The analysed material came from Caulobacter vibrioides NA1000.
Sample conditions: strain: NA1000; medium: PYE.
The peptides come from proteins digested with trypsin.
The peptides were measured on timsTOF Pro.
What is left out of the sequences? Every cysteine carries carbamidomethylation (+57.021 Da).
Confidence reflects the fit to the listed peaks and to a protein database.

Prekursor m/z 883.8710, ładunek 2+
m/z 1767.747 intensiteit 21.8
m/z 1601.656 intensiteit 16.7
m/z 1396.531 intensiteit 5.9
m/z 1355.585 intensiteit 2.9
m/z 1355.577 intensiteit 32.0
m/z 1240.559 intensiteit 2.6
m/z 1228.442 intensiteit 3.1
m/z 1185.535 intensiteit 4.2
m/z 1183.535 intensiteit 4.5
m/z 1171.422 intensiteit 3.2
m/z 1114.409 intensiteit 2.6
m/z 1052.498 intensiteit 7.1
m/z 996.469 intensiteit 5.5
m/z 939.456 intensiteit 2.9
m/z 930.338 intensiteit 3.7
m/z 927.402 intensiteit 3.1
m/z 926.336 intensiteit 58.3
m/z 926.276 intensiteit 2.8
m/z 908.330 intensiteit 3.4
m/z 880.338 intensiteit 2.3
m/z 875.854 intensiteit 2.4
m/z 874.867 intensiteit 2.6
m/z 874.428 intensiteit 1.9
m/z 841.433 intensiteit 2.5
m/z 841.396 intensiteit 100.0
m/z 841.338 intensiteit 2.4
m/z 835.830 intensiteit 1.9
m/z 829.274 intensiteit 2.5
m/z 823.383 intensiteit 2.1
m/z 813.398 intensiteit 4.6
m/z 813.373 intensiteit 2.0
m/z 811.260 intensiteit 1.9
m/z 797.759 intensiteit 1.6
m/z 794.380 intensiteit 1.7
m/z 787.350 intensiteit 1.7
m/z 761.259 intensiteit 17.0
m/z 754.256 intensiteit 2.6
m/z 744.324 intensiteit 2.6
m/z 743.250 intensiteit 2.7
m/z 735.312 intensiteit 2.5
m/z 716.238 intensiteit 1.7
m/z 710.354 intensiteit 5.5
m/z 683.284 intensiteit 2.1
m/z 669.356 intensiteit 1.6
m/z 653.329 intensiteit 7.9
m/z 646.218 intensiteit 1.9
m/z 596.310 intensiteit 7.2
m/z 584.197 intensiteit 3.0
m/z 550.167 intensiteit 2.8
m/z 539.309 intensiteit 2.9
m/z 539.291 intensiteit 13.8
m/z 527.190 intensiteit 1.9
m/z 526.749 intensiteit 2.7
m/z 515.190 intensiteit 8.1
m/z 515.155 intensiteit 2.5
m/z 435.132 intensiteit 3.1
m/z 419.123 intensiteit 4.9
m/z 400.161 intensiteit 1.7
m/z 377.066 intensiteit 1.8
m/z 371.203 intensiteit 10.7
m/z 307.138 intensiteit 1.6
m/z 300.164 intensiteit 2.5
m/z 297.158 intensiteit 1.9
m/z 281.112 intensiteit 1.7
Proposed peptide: KGGGAPAGGGMPGGMGDMDF
Certainty: 99%
Formula: C72H111N21O25S3
Mass error: +3.0 ppm
Protein's organism: Caulobacter vibrioides
Stretches of unproven order: K1-G4, P6-A7
Labelled peaks: y2 281.11, y4 527.19, y5 584.20, y8 829.27, y9 926.34, y11 1114.41, y12 1171.42, y13 1228.44, y15 1396.53, b4 300.16, b5 371.20, b7 539.29, b8 596.31, b9 653.33, b10 710.35, b11 841.40, b14 1052.50, b14²⁺ 526.75, b15 1183.54, b16 1240.56, b17 1355.59, b19 1601.66, y7-H2O 754.26, y8-H2O 811.26, y9-H2O 908.33, b11-H2O 823.38, b18-NH3²⁺ 735.31, a11 813.40, prec-H2O²⁺ 874.87, internal-GDMD 419.12, internal-PGGMGD 515.19